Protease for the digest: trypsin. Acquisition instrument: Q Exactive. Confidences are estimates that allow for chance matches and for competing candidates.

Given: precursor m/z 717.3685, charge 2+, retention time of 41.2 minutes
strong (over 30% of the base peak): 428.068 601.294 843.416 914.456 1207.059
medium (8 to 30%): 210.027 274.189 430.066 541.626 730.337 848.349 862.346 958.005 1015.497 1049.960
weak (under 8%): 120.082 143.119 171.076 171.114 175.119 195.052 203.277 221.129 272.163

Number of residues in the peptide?
Peptide length = 13 residues.

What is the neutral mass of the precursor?
Evaluating 2 × (m/z − 1.00728) gives 1432.722 Da.

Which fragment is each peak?
  175.119 y1 +R
  274.189 y2 +V
  601.294 y5 +PDD
  730.337 y6 +E
  843.416 y7 +I
  914.456 y8 +A
  1015.497 y9 +T
  171.114 b2 +VA
  272.163 b3 +T
  143.119 a2
  120.082 immonium F

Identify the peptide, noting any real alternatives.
{"VATFTAIEPDDVR": "99%"}

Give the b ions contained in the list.
b2 and b3.

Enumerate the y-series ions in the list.
y1, y2, y5, y6, y7, y8 and y9.